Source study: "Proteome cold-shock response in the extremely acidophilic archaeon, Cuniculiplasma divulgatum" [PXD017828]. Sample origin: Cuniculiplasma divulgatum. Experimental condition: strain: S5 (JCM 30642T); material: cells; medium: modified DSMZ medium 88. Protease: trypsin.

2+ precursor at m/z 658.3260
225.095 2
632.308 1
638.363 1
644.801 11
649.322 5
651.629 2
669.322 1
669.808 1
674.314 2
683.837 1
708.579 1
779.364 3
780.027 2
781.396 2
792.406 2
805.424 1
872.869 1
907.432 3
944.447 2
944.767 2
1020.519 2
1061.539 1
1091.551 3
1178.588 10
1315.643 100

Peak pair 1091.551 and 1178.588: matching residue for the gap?
The spacing of 87.037 matches serine (S), whose residue mass is 87.032.

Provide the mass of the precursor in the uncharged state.
Neutral mass = 2 × (m/z − 1.00728) = 1314.637 Da.

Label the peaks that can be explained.
precursor-18^2 649.322
y6 792.406
y7 907.432
y8 1020.519
y9 1091.551
y10 1178.588
precursor 1315.643

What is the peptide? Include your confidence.
HSAIDNEFINR
Probability correct: 99%

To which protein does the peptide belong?
Transcriptional activator TenA (CPM_0792, A0A1N5U5B4), residues 22 to 32.

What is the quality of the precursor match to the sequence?
Since the calculated m/z is 658.3231, the error works out to +4.4 ppm.